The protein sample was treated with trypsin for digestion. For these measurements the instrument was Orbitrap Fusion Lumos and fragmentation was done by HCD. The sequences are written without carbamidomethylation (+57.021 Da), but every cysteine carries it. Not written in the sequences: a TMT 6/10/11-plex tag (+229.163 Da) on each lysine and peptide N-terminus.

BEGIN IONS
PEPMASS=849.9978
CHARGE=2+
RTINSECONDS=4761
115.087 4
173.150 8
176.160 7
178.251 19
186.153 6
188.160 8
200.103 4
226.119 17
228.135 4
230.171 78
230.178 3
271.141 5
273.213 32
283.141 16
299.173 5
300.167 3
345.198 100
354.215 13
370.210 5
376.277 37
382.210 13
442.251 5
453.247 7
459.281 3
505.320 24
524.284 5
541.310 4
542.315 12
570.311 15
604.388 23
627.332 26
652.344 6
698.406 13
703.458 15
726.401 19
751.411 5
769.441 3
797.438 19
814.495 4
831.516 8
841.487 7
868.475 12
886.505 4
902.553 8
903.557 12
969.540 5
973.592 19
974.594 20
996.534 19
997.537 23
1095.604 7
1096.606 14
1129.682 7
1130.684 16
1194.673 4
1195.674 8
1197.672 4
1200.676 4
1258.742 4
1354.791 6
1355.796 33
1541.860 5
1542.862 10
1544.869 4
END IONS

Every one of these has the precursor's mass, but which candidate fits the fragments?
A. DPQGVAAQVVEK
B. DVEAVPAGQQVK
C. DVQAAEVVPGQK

A, peptide DPQGVAAQVVEK. Matched b and y ion counts: 19 for A, 3 for B and 4 for C.

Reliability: firm
What each peak is:
* 200.10 = int AQ
* 226.12 = int PQ
* 228.14 = int QV
* 230.17 = whole tag
* 271.14 = int AAQ
* 283.14 = int PQG
* 299.17 = int AQV
* 345.20 = b1
* 370.21 = int VAAQ
* 376.28 = y1
* 382.21 = int PQGV
* 442.25 = b2
* 453.25 = int PQGVA
* 505.32 = y2
* 524.28 = int PQGVAA
* 542.32 = a3
* 570.31 = b3
* 604.39 = y3
* 627.33 = b4
* 698.41 = a5
* 703.46 = y4
* 726.40 = b5
* 769.44 = a6
* 797.44 = b6
* 814.50 = y5-NH3
* 831.52 = y5
* 841.49 = parent-NH3++
* 868.48 = b7
* 902.55 = y6
* 973.59 = y7
* 974.59 = y7 iso1
* 996.53 = b8
* 997.54 = b8 iso1
* 1095.60 = b9
* 1129.68 = y9
* 1194.67 = b10
* 1354.79 = y11